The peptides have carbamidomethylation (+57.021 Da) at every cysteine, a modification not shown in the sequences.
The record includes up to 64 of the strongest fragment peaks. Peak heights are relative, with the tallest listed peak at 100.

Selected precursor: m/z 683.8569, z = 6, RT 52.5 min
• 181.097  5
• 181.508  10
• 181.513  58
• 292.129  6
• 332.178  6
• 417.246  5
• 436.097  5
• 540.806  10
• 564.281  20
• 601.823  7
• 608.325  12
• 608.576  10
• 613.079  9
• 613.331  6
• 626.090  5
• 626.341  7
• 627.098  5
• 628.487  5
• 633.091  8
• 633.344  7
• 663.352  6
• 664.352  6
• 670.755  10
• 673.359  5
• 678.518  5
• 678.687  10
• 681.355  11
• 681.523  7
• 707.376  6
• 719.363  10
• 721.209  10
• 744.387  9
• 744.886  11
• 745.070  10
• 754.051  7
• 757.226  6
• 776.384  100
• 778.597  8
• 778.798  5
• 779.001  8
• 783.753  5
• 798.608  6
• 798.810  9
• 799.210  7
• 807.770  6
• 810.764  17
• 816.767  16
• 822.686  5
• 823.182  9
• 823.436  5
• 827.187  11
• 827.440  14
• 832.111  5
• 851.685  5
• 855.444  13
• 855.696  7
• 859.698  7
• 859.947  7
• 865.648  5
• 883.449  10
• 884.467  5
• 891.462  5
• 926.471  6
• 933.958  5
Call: YQTALHRPPDTLEELKQVLNTVNTIRGESMVM(+15.99)ELR (probable)
Chemical formula: C176H293N51O57S2 | Intensity explained: 32% | Neutral mass: 4097.098 Da | Stretches of unproven order: Y1-Q2, T3-V18, N20-T21, T24-M30, E33-R35
Fragment assignments: 292.13: b2, 332.18: y5^2, 417.25: y3, 564.28: y4, 663.35: y5, 707.38: b18^3, 719.36: y12^2, 744.39: y13-CH4SO^2, 744.89: y13-CH4SO^2 M+1, 745.07: b19^3, 776.38: y13^2, 816.77: b21^3

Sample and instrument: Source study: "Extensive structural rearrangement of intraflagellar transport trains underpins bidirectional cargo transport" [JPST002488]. The sample comes from Chlamydomonas reinhardtii. Sample conditions: strain: CC-4422 (dhc1b-3, mt+); genotype: dhc1b-3 temperature-sensitive dynein-2 heavy chain mutant; material: cilia; treatment: 34 °C for 10 hours, in situ DSSO cross-linking; medium: Tris-acetate-phosphate (TAP); extract: DSSO cross-linked peptides, size exclusion chromatography fraction; fraction: SEC A4. The digesting enzyme was trypsin. MS used: Orbitrap Eclipse.